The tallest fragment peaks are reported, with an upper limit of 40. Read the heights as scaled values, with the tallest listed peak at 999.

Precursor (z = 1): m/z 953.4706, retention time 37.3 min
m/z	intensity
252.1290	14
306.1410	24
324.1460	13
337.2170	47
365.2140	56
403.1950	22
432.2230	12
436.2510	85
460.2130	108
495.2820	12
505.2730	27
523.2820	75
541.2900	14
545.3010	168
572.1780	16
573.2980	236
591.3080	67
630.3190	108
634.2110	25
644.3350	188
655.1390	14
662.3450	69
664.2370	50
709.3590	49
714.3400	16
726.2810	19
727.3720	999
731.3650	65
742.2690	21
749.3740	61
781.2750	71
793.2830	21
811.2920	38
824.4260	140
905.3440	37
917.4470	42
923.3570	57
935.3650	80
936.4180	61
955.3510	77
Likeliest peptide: EPPPGLASW
How sure: 99%
Elemental formula: C45H64N10O13
Calculated mass: 952.4654 Da
Intensity explained: 71%
Backbone bonds with an ion: 6 of 8
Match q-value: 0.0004
Species: Homo sapiens
Assignments: 727.3720 -> y7 | 573.2980 -> b6-H2O | 644.3350 -> b7-H2O | 824.4260 -> y8 | 630.3190 -> y6 | 460.2130 -> b5-H2O | 436.2510 -> internal PPGLA | 523.2820 -> internal PPGLAS | 662.3450 -> b7 | 591.3080 -> b6 | 731.3650 -> b8-H2O | 749.3740 -> b8 | 365.2140 -> internal PPGL | 709.3590 -> y7-H2O | 403.1950 -> b4-H2O | 252.1290 -> internal PPG

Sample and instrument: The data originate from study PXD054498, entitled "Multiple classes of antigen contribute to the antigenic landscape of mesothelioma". The sample comes from Homo sapiens. Experimental condition: material: pleural effusion cells; clinical group: epithelioid malignant pleural mesothelioma; extract: HLA class I peptides (W6/32 immunoprecipitation). Digestion: none; peptides measured without protease treatment. Analysis was carried out on Bruker Daltonics timsTOF series.